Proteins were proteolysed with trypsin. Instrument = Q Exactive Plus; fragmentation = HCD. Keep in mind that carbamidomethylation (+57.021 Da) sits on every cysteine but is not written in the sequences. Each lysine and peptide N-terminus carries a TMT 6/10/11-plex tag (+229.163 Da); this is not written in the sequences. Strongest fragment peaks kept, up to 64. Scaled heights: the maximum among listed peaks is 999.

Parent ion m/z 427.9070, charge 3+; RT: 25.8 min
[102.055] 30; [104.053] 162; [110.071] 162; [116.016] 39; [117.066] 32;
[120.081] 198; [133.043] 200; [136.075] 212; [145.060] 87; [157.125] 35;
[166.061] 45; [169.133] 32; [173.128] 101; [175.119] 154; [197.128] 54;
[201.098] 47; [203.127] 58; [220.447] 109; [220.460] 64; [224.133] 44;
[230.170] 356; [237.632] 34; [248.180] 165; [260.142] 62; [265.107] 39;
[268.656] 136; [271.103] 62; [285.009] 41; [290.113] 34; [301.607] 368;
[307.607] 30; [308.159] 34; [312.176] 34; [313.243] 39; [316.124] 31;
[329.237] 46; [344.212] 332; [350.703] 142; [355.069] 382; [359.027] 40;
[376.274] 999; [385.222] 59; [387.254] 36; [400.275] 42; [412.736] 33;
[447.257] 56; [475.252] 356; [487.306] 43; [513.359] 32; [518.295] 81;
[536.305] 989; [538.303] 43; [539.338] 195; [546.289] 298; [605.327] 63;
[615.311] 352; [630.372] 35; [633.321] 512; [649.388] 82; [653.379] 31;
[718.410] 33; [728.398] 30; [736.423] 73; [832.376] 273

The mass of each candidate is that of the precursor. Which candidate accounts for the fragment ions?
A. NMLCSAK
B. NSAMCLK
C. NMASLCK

It is C, NMASLCK. Series b and y, matched ions: 3 for A, 4 for B and 9 for C.

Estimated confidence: confident, 99%
Ions assigned: 104.05 = imm. M; 133.04 = imm. C(cam); 230.17 = cleaved tag; 260.14 = y2-NH3++; 268.66 = y2++; 344.21 = b1; 376.27 = y1; 447.26 = a2; 475.25 = b2; 518.30 = a3; 536.31 = y2; 546.29 = b3; 605.33 = a4; 615.31 = b4-H2O; 633.32 = b4; 649.39 = y3; 718.41 = y4-H2O; 728.40 = b5-H2O; 736.42 = y4